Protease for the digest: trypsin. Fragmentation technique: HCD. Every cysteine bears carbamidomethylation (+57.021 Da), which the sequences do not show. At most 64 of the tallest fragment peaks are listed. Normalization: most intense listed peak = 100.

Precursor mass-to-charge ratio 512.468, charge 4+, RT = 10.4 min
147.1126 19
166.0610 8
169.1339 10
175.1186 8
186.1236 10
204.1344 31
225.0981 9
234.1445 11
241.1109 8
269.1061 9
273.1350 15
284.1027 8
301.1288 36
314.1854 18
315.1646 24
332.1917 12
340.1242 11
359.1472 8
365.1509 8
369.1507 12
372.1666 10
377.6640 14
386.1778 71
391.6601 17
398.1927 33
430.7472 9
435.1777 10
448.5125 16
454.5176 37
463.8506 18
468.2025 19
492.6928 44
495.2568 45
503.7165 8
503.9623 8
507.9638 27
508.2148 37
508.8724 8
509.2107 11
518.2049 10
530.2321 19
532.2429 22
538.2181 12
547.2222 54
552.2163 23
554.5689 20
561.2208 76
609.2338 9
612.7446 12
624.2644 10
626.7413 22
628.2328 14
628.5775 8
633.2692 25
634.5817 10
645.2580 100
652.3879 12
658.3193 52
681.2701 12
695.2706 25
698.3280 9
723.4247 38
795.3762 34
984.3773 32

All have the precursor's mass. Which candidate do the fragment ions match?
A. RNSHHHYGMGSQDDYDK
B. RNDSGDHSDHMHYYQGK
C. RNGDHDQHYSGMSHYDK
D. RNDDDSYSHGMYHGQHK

Select B (RNDSGDHSDHMHYYQGK). Ion types: b and y; matched: 2 for A, 23 for B, 1 for C and 3 for D.

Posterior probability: 99%
Assigned peaks: y1 at 147.1126 | y2 at 204.1344 | y3 at 332.1917 | y4 at 495.2568 | y5 at 658.3193 | y6 at 795.3762 | y6 2+ at 398.1927 | y8 2+ at 532.2429 | y10 2+ at 633.2692 | y11 3+ at 468.2025 | y14 3+ at 554.5689 | b3 at 386.1778 | b5 at 530.2321 | b6 at 645.2580 | b7 2+ at 391.6601 | b8 2+ at 435.1777 | b9 at 984.3773 | b9 2+ at 492.6928 | b10 2+ at 561.2208 | b11 2+ at 626.7413 | b12 2+ at 695.2706 | b12 3+ at 463.8506 | b13 3+ at 518.2049 | y2-H2O at 186.1236 | y3-NH3 at 315.1646 | y10-H2O 2+ at 624.2644 | b3-NH3 at 369.1507 | b6-NH3 at 628.2328 | b10-H2O 2+ at 552.2163 | precursor-H2O 4+ at 507.9638 | precursor-NH3 4+ at 508.2148 | internal HS at 225.0981 | internal HM-CO at 241.1109 | internal HM at 269.1061 | internal HY-CO at 273.1350 | internal HY at 301.1288 | internal DHS at 340.1242